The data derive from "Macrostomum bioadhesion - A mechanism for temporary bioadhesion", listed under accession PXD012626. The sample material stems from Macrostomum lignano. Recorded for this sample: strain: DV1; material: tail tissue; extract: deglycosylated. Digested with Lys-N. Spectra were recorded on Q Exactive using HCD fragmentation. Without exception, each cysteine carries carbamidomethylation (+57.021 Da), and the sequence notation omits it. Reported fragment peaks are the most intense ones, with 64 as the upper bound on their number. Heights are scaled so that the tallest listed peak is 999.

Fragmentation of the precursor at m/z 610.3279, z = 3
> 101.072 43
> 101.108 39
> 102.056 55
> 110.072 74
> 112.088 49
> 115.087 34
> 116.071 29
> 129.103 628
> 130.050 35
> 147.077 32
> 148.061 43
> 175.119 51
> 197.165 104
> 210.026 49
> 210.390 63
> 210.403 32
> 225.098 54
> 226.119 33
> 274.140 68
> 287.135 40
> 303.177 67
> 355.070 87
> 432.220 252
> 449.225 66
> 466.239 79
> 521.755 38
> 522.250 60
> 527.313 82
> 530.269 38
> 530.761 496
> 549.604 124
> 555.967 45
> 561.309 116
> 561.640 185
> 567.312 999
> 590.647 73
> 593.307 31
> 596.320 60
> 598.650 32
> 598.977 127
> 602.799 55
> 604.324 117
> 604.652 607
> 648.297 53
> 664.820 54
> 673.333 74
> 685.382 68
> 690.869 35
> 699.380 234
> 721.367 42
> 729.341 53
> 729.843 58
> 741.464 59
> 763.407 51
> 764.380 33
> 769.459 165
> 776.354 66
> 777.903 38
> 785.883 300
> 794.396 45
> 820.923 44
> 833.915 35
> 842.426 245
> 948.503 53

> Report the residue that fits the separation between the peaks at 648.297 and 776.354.
Taking the difference yields 128.057, in agreement with glutamine (Q), residue mass 128.059.

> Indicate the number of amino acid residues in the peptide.
Residues: 14.

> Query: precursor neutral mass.
1827.962 Da, calculated as (m/z − 1.00728) × 3.

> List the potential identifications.
KLLEREQRQSEQRE (99%)

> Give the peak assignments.
- 148.061: y1
- 432.220: y3
- 648.297: y5
- 776.354: y6
- 530.761: y8^2
- 673.333: y10^2
- 794.396: y12^2
- 769.459: b6
- 527.313: b8^2
- 699.380: b11^2
- 763.407: b12^2
- 130.050: y1-H2O
- 287.135: y2-NH3
- 521.755: y8-H2O^2
- 522.250: y8-NH3^2
- 664.820: y10-NH3^2
- 729.341: y11-NH3^2
- 785.883: y12-NH3^2
- 842.426: y13-NH3^2
- 690.869: b11-NH3^2
- 101.108: a1
- 741.464: a6
- 604.324: p-H2O^3
- 604.652: p-NH3^3
- 101.072: immonium Q
- 102.056: immonium E
- 112.088: immonium R-NH3
- 729.843: y11-NH3^2 13C

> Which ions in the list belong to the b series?
b6, b8, b11 and b12.

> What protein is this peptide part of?
Asparagine--tRNA ligase, cytoplasmic (A0A1I8G0B8), residues 77 to 90; the same sequence is also encoded elsewhere (other genes: 5).

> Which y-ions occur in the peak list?
y1, y3, y5, y6, y8, y10 and y12.